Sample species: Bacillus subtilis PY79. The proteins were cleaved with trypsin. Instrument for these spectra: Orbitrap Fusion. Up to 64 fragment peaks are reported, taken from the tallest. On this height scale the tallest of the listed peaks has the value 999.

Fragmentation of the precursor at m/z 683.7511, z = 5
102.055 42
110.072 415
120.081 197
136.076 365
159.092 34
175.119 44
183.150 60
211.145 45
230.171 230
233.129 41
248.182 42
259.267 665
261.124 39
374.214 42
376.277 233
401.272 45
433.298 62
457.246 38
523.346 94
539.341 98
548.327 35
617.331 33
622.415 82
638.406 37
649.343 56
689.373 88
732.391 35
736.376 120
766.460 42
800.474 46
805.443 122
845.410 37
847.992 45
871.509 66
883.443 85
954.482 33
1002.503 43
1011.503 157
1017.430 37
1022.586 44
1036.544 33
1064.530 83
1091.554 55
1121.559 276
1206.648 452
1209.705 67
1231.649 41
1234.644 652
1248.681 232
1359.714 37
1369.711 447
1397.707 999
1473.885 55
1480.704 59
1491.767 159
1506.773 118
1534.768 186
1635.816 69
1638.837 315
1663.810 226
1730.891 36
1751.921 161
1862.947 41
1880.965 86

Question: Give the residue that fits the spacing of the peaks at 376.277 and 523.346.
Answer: Measured gap 147.069 versus residue mass 147.068: a match to phenylalanine (F).

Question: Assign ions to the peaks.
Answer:
m/z 376.277: y_1 +K[+229.1629]
m/z 523.346: y_2 +F
m/z 622.415: y_3 +V
m/z 1022.586: y_6 +RED
m/z 1248.681: y_8 +PE
m/z 689.373: y_9^2 +E
m/z 1491.767: y_10 +N
m/z 1638.837: y_11 +F
m/z 1751.921: y_12 +I
m/z 1880.965: y_13 +E
m/z 1064.530: b_6
m/z 1121.559: b_7 +G
m/z 1234.644: b_8 +L
m/z 1397.707: b_9 +Y
m/z 1534.768: b_10 +H
m/z 1663.810: b_11 +E
m/z 1231.649: y_8-NH3
m/z 1359.714: y_9-H2O
m/z 1862.947: y_13-H2O
m/z 732.391: b_4-NH3
m/z 1036.544: a_6
m/z 1206.648: a_8
m/z 1369.711: a_9
m/z 1506.773: a_10
m/z 1635.816: a_11
m/z 102.055: immonium E
m/z 110.072: immonium H
m/z 120.081: immonium F
m/z 136.076: immonium Y
m/z 159.092: immonium W
m/z 230.171: tag ion

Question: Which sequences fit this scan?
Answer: [+229.1629]-AYREWEGLYHEIFNEPEREDVFK[+229.1629] [0.99]

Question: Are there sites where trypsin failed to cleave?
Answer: n = 2; after R3 and R18.